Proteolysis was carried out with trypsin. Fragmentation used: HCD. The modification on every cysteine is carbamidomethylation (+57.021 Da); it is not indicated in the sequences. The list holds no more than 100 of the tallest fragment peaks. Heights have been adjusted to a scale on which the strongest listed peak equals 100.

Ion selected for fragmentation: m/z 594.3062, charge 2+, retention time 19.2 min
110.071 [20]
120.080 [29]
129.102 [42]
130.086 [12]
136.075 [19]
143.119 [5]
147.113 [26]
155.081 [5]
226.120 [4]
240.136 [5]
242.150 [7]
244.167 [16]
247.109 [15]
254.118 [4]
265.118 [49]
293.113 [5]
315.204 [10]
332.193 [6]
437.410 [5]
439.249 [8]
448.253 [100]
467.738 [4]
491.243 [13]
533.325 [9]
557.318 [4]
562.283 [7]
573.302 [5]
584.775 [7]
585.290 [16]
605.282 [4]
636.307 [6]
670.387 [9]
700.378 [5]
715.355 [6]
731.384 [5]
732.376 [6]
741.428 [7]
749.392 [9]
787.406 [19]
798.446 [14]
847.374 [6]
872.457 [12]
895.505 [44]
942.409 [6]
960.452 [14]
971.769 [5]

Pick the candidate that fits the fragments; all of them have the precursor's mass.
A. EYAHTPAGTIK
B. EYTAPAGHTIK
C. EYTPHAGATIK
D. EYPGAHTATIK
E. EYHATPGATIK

The answer is D.

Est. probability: 99%
Peak annotations: 448.253: y9^2 | 265.118: a2 | 895.505: y9 | 129.102: y1-H2O | 147.113: y1 | 110.071: imm H | 136.075: imm Y | 798.446: y8 | 130.086: y1-NH3 | 533.325: y5 | 670.387: y6 | 439.249: y9-H2O^2 | 741.428: y7 | 155.081: int(PG) | 293.113: b2 | 226.120: int(PGA)